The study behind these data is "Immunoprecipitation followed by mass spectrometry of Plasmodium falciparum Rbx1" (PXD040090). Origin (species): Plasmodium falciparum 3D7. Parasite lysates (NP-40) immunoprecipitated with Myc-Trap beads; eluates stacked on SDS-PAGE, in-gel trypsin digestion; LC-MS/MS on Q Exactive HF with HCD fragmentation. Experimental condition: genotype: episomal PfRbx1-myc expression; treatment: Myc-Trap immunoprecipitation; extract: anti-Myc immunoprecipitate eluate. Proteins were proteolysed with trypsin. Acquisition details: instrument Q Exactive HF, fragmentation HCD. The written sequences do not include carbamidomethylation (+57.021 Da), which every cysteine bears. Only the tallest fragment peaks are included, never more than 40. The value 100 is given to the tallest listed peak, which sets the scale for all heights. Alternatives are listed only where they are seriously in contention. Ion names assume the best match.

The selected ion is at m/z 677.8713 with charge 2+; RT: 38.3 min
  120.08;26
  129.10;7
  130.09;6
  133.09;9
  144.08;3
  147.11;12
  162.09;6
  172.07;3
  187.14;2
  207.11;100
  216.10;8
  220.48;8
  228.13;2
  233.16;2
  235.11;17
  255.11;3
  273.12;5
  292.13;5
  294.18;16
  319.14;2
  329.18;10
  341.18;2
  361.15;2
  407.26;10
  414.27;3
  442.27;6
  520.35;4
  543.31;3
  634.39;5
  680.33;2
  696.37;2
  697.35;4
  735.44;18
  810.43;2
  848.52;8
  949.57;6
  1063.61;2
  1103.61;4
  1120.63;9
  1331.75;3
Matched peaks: 147.11 -> y1 +K | 294.18 -> y2 +F | 407.26 -> y3 +L | 520.35 -> y4 +I | 634.39 -> y5 +N | 735.44 -> y6 +T | 848.52 -> y7 +L | 949.57 -> y8 +T | 1063.61 -> y9 +N | 1120.63 -> y10 +G | 235.11 -> b2 +SF | 292.13 -> b3 +G | 129.10 -> y1-H2O | 130.09 -> y1-NH3 | 1103.61 -> y10-NH3 | 207.11 -> a2 | 172.07 -> internal-GN | 216.10 -> internal-NT | 228.13 -> internal-NI | 255.11 -> internal-GNT-H2O | 273.12 -> internal-GNT | 329.18 -> internal-NTL | 442.27 -> internal-LTNI | 120.08 -> Imm-F
Interpretation: SFGNTLTNILFK
Confidence in the match: 99%
Explained intensity: 84%
Bonds covered: 10 of 11